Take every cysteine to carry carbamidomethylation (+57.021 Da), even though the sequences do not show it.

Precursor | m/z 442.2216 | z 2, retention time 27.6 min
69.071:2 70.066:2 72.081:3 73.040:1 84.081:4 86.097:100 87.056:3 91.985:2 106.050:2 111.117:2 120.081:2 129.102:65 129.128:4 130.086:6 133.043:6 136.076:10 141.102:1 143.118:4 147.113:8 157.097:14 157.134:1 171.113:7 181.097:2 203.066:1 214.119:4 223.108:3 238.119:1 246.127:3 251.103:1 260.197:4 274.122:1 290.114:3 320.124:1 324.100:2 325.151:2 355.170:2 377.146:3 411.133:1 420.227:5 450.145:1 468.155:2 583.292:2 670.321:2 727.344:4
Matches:
1) [+43.0058]-LGSYCIK (fairly confident)
Calculated mass: 882.4269 Da
Error: +1.9 ppm
Explained intensity: 83%
Backbone bonds with an ion: 6 of 6
Observed mass: 882.429 Da
Residues the ladder does not order: none
Explained peaks:
K-NH3 immonium: 84.08
L/I immonium: 86.10
a_1: 129.10
y_1-NH3: 130.09
C(cam) immonium: 133.04
Y immonium: 136.08
y_1: 147.11
b_1: 157.10
b_2: 214.12
int SY-CO: 223.11
int CI-CO: 246.13
int SY: 251.10
y_2: 260.20
int CI: 274.12
int YC: 324.10
y_6-H2O^2: 355.17
int SYC: 411.13
y_3: 420.23
int GSYC: 468.16
y_4: 583.29
y_5: 670.32
y_6: 727.34

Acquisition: enzyme=trypsin. Acquisition: HCD on Q Exactive.